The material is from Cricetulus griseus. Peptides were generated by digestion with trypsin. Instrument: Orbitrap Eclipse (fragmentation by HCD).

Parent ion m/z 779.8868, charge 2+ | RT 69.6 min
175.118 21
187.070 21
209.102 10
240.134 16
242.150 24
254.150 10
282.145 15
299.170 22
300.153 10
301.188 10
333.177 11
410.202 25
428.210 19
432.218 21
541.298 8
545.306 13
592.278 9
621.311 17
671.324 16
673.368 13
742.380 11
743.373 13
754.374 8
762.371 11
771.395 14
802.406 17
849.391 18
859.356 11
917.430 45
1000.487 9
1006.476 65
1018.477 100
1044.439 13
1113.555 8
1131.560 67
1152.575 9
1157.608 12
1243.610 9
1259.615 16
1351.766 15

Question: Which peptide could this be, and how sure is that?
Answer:
  EGLQLTDEQLQER - 99%

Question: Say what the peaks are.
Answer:
175.118: y1
187.070: b2
242.150: internal-LQ
282.145: b3-H2O
299.170: internal-GLQ
300.153: b3
410.202: b4-H2O
428.210: b4
432.218: y3
541.298: b5
545.306: y4
621.311: y10-H2O^2+
673.368: y5
802.406: y6
917.430: y7
1018.477: y8
1113.555: y9-H2O
1131.560: y9
1259.615: y10

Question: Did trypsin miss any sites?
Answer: There are none.

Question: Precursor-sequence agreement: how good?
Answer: By calculation the m/z is 779.8890, which means an error of -2.8 ppm.